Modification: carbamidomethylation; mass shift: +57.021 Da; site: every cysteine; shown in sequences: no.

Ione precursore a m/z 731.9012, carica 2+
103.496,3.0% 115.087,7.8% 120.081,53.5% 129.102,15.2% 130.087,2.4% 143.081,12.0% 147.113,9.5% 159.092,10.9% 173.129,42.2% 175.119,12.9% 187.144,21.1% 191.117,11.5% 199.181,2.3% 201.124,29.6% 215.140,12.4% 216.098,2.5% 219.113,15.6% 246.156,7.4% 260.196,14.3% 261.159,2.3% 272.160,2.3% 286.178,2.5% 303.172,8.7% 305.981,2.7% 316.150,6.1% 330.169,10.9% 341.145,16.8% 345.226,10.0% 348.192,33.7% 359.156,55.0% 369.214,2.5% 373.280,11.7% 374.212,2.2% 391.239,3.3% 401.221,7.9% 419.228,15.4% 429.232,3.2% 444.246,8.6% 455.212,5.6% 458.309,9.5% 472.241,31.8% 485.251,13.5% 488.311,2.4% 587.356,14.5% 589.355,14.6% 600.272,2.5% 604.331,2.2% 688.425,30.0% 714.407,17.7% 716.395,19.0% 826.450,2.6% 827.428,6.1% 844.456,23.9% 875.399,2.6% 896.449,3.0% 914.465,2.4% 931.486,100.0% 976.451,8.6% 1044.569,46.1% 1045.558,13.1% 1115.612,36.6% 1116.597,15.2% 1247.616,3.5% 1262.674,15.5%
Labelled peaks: [(175.119, "y1+"), (246.156, "y2+"), (345.226, "y3+"), (458.309, "y4+"), (587.356, "y5+"), (716.395, "y6+"), (844.456, "y7+"), (931.486, "y8+"), (1044.569, "y9+"), (1115.612, "y10+"), (1262.674, "y11+"), (201.124, "b2+"), (348.192, "b3+"), (419.228, "b4+"), (826.450, "y7-H2O+"), (827.428, "y7-NH3+"), (914.465, "y8-NH3+"), (401.221, "b4-H2O+"), (173.129, "a2+"), (191.117, "internal FA-CO"), (216.098, "internal SQ"), (219.113, "internal FA"), (261.159, "internal LF"), (272.160, "internal ALS"), (120.081, "Imm-F")]
Putative peptide: SLFALSQEEIVAR
How sure: near certain, 99%
Lower-ranked matches: none found
Formula: C65H107N17O21; Theoretical neutral mass: 1461.7827 Da; Precursor error: +3.5 ppm; Backbone bonds with an ion: 11 of 12; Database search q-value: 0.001; Protein match: Ferrous iron transport protein B (feoB, Q18C39); Location: 84-96; Organism: Clostridioides difficile; Order taken from the database: S1-L2

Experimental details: Sample organism: Clostridioides difficile 630. The sample: strain: 630; material: spores; extract: total spore proteins, urea 8 M. Proteins were digested with trypsin. Measured on Q Exactive HF (HCD).